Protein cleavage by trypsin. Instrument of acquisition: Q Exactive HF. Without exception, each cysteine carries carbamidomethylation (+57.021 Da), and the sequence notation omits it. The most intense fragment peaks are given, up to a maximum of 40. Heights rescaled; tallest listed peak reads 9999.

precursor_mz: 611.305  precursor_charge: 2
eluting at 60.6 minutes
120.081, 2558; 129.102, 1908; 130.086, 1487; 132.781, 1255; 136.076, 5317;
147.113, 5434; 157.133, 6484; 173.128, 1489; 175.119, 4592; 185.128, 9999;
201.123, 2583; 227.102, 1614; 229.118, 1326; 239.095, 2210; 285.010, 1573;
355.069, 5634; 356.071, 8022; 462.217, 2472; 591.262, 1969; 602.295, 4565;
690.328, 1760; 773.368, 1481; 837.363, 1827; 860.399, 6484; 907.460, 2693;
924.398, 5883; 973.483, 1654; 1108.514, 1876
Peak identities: 129.102 y1-H2O, 130.086 y1-NH3, 147.113 y1, 157.133 a2, 173.128 int(LS-CO), 185.128 b2, 201.123 int(LS), 229.118 int(VE), 462.217 y4, 591.262 y5, 602.295 parent-H2O 2+, 690.328 y6, 773.368 y7-CH4SO, 837.363 y7, 860.399 y8-CH4SO, 924.398 y8, 973.483 y9-CH4SO, 1108.514 y10
Match: IALSM[+15.9949]VEDAEK
ID confidence: high, 99%
Molecular formula: C51H88N12O20S
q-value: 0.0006
Measured neutral mass: 1220.595 Da
Order not fixed by the main ion series: D8-E10